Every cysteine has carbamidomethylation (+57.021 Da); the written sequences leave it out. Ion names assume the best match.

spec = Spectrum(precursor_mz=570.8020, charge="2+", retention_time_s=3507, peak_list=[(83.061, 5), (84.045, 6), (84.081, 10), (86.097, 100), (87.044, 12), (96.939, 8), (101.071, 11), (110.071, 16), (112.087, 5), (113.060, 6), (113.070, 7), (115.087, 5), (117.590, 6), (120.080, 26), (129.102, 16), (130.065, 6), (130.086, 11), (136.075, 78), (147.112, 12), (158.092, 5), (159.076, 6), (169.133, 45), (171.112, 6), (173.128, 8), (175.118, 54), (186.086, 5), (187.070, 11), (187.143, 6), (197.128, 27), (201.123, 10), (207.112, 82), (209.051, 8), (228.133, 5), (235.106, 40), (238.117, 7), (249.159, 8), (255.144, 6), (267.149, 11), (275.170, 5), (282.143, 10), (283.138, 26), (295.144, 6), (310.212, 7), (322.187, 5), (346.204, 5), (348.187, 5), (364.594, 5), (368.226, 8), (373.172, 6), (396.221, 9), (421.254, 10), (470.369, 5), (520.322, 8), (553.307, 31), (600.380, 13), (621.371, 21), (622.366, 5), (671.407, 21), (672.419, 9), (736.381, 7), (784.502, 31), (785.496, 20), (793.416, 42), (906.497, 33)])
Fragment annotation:
  175.118 y1
  322.187 y2
  421.254 y3
  520.322 y4
  621.371 y5
  793.416 y7
  906.497 y8
  235.106 b2
  348.187 b3
  158.092 y1-NH3
  207.112 a2
  171.112 internal LG
  173.128 internal TV-CO
  201.123 internal TV
  373.172 internal GDTV
  86.097 imm(L/I)
  112.087 imm(R-NH3)
  120.080 imm(F)
  136.075 imm(Y)
Peptide: AYLGDTVVFR (99%)
Modifications: none
Calculated monoisotopic mass: 1139.5975 Da
Precursor error: -7.1 ppm
Bond coverage: 7 of 9
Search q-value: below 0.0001
Protein: Plastocyanin-like domain-containing protein (NITMOv2_4529, A0A0K2GIY6)
Protein positions: 1099-1108
Species: Nitrospira moscoviensis
Neutral mass: 1139.589 Da
Residues the ladder does not order: A1-Y2, G4-D5

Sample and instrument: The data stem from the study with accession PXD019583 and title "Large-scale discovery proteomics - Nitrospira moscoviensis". organism=Nitrospira moscoviensis. The protein sample was treated with trypsin for digestion. The mass spectrometer was Q Exactive.